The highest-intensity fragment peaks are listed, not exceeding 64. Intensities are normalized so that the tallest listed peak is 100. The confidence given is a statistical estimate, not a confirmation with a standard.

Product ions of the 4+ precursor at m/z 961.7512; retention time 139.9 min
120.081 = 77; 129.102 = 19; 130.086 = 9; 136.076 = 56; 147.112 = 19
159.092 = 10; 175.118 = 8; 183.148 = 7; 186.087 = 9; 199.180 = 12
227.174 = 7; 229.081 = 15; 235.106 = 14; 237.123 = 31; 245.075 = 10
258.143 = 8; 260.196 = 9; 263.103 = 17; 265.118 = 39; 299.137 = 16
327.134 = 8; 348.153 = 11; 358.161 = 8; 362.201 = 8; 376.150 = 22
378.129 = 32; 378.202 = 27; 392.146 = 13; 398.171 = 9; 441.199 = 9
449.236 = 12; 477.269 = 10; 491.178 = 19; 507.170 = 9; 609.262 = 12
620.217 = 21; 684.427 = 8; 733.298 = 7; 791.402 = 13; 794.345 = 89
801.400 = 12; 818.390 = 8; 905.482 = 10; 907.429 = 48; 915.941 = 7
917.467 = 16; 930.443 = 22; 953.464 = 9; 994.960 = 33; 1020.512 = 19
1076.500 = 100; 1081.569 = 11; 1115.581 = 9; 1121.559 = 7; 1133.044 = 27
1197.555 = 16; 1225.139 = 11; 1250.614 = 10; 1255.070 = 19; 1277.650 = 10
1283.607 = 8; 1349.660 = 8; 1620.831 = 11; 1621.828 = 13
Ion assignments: y7 at 794.345, imm F at 120.081, imm Y at 136.076, y8 at 907.429, b2 at 265.118, a2 at 237.123, b3 at 378.202, y1 at 147.112, y9 at 1020.512, y1-H2O at 129.102, b8-H2O at 917.467, y15 isotope at 1621.828, y5 at 609.262, int. LL-CO at 199.180, y4 at 449.236, y15 at 1620.831, y12 at 1277.650, b4 at 477.269, y10-H2O at 1115.581, y1-NH3 at 130.086, int. GQ at 186.087, y3 at 362.201, int. VEE at 358.161, y2-NH3 at 258.143, b7-H2O at 818.390, b11 at 1283.607, int. LL at 227.174
Possible peptides:
1. TYIVEETVGQYLSSINLQGKPFVSGLLIGQC(+57.02)SSQK	0.90
Modifications: carbamidomethylation on C31
Theoretical neutral mass: 3842.9764 Da
Cleavages seen: 13 of 34
From protein: Protein odr-4 homolog (Odr4, Q4PJX1)
Location: 4-38
Observed mass: 3842.976 Da
Order taken from the database: T1-Y2, E5-Y11, L12-K20, P21-V23, S24-L26, G29-Q30, S33-Q34

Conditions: The sample material stems from Mus musculus. The sample: genotype: wild type; material: spleen; extract: integral membrane fraction (carbonate-extracted); time: adult. Proteins were subjected to digestion with trypsin.